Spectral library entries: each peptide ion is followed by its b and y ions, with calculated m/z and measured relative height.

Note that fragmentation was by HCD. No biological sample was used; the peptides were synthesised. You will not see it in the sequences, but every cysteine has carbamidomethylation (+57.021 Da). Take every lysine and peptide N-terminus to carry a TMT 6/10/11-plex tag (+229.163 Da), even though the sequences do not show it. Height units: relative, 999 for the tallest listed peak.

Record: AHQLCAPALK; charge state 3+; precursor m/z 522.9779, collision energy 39
[219.6367 40] b2^2+
[283.6660 999] b3^2+
[301.2073 100] b1
[329.2285 170] y4^2+
[340.2081 300] b4^2+
[376.2757 410] y1
[420.2234 150] b5^2+
[438.2662 519] b2
[455.7419 30] b6^2+
[489.3598 440] y2
[560.3969 290] y3
[566.3248 260] b3
[657.4497 589] y4
[679.4089 120] b4
[728.4868 80] y5
[839.4395 50] b5
[888.5175 30] y6
[910.4766 20] b6

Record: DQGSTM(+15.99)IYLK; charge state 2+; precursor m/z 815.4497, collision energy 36
[345.1971 669] b1
[376.2757 999] y1
[473.2557 350] b2
[489.3598 420] y2
[530.2772 170] b3
[617.3092 220] b4
[652.4232 649] y3
[718.3569 290] b5
[765.5072 180] y4
[865.3923 200] b6
[978.4764 80] b7
[1141.5397 160] b8
[1157.6438 140] y8
[1254.6238 50] b9

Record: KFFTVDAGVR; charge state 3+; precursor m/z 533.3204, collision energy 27
[175.1190 150] y1
[294.2177 80] b1^2+
[367.7519 70] b2^2+
[402.2459 629] y4
[441.2861 110] b3^2+
[491.8099 70] b4^2+
[517.2729 20] y5
[541.3442 50] b5^2+
[598.8576 999] b6^2+
[616.3413 20] y6
[634.3762 40] b7^2+
[662.8869 170] b8^2+
[712.4211 80] b9^2+
[717.3890 40] y7
[864.4574 20] y8